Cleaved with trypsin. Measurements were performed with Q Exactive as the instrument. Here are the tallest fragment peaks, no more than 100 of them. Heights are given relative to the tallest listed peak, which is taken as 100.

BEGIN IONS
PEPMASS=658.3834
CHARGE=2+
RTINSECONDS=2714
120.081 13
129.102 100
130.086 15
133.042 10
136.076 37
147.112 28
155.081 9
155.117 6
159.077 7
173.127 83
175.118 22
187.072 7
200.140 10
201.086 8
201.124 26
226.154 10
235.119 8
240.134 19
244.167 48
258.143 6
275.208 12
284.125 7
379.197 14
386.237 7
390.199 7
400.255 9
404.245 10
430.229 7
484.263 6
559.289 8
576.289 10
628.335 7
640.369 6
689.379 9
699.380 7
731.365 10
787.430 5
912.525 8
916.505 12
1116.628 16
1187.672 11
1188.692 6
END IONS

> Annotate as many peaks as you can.
147.112 y1 +K
275.208 y2 +K
404.245 y3 +E
576.289 y5 +GD
689.379 y6 +L
916.505 y8 +NL
1116.628 y10 +TV
1187.672 y11 +A
200.140 b2 +KA
400.255 b4 +TV
912.525 b9
129.102 y1-H2O
130.086 y1-NH3
386.237 y3-H2O

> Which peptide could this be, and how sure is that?
1. KATVNLLGDEKK (0.99)

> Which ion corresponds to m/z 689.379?
m/z 689.379, ion y6, the last 6 residues (LGDEKK), charge 1+.

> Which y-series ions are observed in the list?
y1, y2, y3, y5, y6, y8, y10 and y11.

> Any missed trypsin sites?
2; cleavage was missed after K1 and K11.